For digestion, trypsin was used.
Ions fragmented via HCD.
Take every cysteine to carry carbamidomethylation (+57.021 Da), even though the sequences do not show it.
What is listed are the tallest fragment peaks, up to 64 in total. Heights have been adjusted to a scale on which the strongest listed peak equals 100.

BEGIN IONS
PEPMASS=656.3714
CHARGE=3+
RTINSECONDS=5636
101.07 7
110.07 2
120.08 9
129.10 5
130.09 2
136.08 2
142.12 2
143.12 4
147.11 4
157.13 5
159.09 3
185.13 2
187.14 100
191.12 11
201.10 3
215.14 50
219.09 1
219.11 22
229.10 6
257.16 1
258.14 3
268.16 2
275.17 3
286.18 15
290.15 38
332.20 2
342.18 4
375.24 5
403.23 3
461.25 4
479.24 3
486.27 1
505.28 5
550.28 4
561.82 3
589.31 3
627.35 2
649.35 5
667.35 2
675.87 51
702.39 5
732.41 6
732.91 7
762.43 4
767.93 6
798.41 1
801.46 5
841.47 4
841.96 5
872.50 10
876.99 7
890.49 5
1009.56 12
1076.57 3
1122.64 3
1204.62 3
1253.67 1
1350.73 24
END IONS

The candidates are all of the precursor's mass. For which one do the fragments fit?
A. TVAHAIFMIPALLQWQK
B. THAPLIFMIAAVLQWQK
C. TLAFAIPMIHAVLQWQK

Choice C (TLAFAIPMIHAVLQWQK). Count the b and y ions that match: 5 for A, 7 for B and 21 for C.

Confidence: 99%
Identified fragments:
| m/z | ion |
|---|---|
| 147.11 | y1 |
| 275.17 | y2 |
| 461.25 | y3 |
| 589.31 | y4 |
| 702.39 | y5 |
| 801.46 | y6 |
| 872.50 | y7 |
| 1009.56 | y8 |
| 505.28 | y8²⁺ |
| 1122.64 | y9 |
| 561.82 | y9²⁺ |
| 1253.67 | y10 |
| 627.35 | y10²⁺ |
| 1350.73 | y11 |
| 675.87 | y11²⁺ |
| 732.41 | y12²⁺ |
| 767.93 | y13²⁺ |
| 841.47 | y14²⁺ |
| 876.99 | y15²⁺ |
| 215.14 | b2 |
| 286.18 | b3 |
| 129.10 | y1-H2O |
| 130.09 | y1-NH3 |
| 257.16 | y2-H2O |
| 258.14 | y2-NH3 |
| 667.35 | y11-NH3²⁺ |
| 268.16 | b3-H2O |
| 486.27 | b5-H2O |
| 187.14 | a2 |
| 157.13 | internal LA-CO |
| 185.13 | internal LA |
| 191.12 | internal AF-CO |
| 201.10 | internal PM-CO |
| 219.11 | internal AF |
| 229.10 | internal PM |
| 290.15 | internal AFA |
| 332.20 | internal LAF |
| 342.18 | internal IPM |
| 403.23 | internal LAFA |
| 479.24 | internal PMIH |
| 550.28 | internal PMIHA |
| 649.35 | internal PMIHAV |
| 101.07 | imm. Q |
| 110.07 | imm. H |
| 120.08 | imm. F |
| 159.09 | imm. W |
| 732.91 | y12²⁺ M+1 |
| 841.96 | y14²⁺ M+1 |